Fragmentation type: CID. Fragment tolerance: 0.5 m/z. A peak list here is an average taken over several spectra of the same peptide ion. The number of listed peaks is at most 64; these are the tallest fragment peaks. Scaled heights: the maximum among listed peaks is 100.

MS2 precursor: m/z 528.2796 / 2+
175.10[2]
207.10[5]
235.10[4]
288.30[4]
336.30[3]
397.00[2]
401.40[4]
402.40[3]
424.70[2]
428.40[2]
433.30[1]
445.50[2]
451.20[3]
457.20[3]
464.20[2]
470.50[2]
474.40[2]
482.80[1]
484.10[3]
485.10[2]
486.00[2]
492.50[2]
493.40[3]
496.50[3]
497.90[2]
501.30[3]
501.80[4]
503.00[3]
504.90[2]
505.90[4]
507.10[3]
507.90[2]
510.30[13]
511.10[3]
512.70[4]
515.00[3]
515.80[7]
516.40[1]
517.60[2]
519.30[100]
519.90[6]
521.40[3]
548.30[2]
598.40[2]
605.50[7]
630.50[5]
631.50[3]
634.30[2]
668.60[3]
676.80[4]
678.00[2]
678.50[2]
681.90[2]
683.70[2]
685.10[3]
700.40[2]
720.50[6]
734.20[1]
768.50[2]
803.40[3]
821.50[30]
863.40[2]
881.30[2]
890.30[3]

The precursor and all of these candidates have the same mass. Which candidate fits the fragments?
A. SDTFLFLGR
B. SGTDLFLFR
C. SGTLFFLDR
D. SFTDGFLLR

D, namely SFTDGFLLR. The b and y ions that match come to 6 for A, 5 for B, 4 for C and 14 for D.

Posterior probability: 99%
Identified fragments: 207.10 is a2, 235.10 is b2, 288.30 is y2, 336.30 is b3, 401.40 is y3, 451.20 is b4, 519.30 is parent-18^2, 605.50 is y5, 720.50 is y6, 768.50 is b7, 821.50 is y7